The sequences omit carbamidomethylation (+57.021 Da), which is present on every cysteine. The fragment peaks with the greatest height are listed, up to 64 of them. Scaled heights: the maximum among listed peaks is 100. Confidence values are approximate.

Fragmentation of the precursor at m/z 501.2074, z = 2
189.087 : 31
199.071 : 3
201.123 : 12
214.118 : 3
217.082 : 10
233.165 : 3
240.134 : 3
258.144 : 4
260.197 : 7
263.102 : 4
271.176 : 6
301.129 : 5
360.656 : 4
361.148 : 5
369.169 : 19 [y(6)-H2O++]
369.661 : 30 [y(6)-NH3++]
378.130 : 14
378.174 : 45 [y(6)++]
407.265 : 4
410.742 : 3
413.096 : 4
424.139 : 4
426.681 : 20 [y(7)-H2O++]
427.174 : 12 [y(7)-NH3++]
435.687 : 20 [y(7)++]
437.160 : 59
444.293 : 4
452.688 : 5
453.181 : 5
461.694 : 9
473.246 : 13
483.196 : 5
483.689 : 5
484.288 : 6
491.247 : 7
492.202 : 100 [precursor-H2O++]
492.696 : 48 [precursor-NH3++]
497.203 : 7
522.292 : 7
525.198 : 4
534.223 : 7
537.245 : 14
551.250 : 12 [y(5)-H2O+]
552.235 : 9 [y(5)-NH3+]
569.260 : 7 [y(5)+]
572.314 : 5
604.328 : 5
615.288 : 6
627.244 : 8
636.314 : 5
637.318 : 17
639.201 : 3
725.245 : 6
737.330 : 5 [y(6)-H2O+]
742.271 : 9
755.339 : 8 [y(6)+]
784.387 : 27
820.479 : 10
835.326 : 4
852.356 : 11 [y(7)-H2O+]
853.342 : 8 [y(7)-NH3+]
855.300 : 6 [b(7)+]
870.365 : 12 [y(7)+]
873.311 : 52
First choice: MDWDVLGK with a calcium ion in place of two protons (+37.947 Da); the site is not settled
Confidence: 90%
Close rivals: nothing close
Species: Chaetomium thermophilum

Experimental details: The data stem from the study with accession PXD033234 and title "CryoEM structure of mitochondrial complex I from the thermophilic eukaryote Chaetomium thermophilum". Source organism: Thermochaetoides thermophila. Experimental condition: material: purified mitochondrial complex I. Proteins were proteolysed with trypsin. Spectra were recorded on Orbitrap Fusion Lumos using HCD fragmentation.